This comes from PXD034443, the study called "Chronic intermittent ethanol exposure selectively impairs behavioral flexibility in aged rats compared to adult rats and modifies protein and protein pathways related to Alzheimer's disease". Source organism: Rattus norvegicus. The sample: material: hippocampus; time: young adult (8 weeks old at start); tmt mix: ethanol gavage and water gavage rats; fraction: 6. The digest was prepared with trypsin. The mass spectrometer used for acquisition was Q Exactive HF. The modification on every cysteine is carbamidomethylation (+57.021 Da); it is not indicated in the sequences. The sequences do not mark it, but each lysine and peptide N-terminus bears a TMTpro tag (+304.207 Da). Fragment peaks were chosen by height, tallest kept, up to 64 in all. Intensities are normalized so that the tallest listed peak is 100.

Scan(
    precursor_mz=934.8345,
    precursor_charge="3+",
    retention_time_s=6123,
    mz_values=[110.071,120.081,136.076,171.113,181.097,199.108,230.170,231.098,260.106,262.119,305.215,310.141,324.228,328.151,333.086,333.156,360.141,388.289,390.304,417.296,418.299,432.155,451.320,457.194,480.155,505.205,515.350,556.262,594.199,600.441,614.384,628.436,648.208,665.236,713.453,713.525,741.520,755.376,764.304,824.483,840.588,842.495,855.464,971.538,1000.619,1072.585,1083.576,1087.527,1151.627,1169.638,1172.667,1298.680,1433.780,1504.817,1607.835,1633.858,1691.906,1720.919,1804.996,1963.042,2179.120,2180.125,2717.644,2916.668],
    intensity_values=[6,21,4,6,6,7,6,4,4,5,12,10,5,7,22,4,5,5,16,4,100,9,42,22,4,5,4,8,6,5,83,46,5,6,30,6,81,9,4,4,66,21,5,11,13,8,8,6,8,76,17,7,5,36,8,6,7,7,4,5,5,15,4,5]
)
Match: IPLIVCGDFNAEPTEEVYK - 99%
Formula: C115[13C]14H202N24[15N]4O38S | Calculated mass: 2801.4807 Da | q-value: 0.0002 | Protein's organism: Rattus norvegicus | Observed mass: 2801.482 Da
Fragment ions: 451.320 = y1 | 614.384 = y2 | 713.453 = y3 | 842.495 = y4 | 971.538 = y5 | 1072.585 = y6 | 1169.638 = y7 | 1298.680 = y8 | 418.299 = b1 | 515.350 = b2 | 628.436 = b3 | 741.520 = b4 | 840.588 = b5 | 1000.619 = b6 | 1172.667 = b8 | 1433.780 = b10 | 1504.817 = b11 | 1633.858 = b12 | 824.483 = y4-H2O | 1151.627 = y7-H2O | 390.304 = a1 | 600.441 = a3 | 713.525 = a4 | 171.113 = internal-PT-CO | 181.097 = internal-PT-H2O | 199.108 = internal-PT | 231.098 = internal-TE | 260.106 = internal-VC | 262.119 = internal-FN | 310.141 = internal-EPT-H2O | 324.228 = internal-PLI | 328.151 = internal-EPT | 333.086 = internal-CGD | 333.156 = internal-FNA | 360.141 = internal-TEE | 432.155 = internal-VCGD | 457.194 = internal-EPTE | 480.155 = internal-CGDF | 556.262 = internal-PTEEV | 120.081 = imm. F | 136.076 = imm. Y | 305.215 = cleaved tag